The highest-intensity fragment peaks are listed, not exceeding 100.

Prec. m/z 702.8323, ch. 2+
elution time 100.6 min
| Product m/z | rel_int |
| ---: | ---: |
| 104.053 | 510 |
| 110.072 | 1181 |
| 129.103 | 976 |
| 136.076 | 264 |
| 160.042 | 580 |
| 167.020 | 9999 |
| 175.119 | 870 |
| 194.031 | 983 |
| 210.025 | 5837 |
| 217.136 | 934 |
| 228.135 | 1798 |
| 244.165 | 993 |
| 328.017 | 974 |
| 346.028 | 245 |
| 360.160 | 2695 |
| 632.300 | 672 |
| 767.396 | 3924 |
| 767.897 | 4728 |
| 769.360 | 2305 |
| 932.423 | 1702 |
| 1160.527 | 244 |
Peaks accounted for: 175.12 -> y1 +R, 632.30 -> y6, 769.36 -> y7 +H, 932.42 -> y8 +Y, 1160.53 -> y10 +DI, 360.16 -> b3 +MLD, 217.14 -> a2, 104.05 -> imm. M, 110.07 -> imm. H, 136.08 -> imm. Y
Interpretation: MLDIYHEDAAAR
Match confidence: high
Alternatives: none in contention
PTMs: none; Elemental formula: C60H93N17O20S; Explained intensity: 27%; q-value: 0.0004; Taxon: Pseudomonas putida; Neutral mass: 1403.650 Da

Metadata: The material is from Pseudomonas putida KT2440. Experimental condition: strain: PaW85 (KT2440 isogenic); material: whole cells; genotype: truA deletion; medium: M9 glucose + casamino acids; time: mid-log phase. The proteins underwent trypsin digestion. The peptides were measured on LTQ Orbitrap XL.